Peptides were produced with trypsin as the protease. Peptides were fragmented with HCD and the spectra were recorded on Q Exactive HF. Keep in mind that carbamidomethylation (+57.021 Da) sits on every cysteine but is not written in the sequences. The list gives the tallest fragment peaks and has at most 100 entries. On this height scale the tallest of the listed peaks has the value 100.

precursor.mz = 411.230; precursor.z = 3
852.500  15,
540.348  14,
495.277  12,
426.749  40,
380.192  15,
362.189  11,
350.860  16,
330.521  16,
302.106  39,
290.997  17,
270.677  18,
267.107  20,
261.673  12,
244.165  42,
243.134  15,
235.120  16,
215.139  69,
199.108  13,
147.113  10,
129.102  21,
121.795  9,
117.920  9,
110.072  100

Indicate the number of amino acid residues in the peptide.
11 residues long.

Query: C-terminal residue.
Lysine, K.

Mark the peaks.
147.113 y1 +K
244.165 y2 +P
540.348 y5 +PKA
270.677 y5^2+
852.500 y8 +PTN
426.749 y8^2+
495.277 y9^2+ +H
330.521 y9^3+
243.134 b2 +LE
380.192 b3 +H
129.102 y1-H2O
215.139 a2
199.108 int. PT
235.120 int. HP
267.107 int. EH
110.072 immonium H

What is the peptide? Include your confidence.
LEHPTNPKAPK
How sure: very high